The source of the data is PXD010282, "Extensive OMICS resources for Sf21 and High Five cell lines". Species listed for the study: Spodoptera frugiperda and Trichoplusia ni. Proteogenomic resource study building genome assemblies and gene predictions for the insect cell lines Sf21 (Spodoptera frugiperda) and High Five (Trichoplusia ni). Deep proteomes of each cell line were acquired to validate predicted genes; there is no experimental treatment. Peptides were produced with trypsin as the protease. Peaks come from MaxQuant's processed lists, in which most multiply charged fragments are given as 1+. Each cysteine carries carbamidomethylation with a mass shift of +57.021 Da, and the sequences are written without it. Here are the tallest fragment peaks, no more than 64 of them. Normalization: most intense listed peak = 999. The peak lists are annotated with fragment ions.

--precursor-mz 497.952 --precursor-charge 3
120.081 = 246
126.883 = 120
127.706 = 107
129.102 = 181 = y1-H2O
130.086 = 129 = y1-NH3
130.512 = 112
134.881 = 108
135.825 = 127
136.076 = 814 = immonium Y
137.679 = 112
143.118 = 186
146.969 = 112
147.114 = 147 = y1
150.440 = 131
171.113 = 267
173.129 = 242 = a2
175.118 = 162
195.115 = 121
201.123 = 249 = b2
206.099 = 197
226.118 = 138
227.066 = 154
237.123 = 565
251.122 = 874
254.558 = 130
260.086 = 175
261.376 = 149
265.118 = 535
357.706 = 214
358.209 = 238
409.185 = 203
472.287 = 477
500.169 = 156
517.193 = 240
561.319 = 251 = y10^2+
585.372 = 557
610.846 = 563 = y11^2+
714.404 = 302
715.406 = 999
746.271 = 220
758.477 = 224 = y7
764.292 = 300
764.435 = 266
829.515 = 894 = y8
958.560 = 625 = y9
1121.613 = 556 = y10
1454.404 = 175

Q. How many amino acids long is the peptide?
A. Residues: 14.

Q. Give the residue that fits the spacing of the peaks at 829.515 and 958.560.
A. The spacing comes out at 129.045. That corresponds to glutamate (E), residue mass 129.043.

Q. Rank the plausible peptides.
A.
1) LSAVYEAGLELAKK 99%

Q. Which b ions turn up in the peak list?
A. b2.

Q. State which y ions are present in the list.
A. y1, y7, y8, y9, y10 and y11.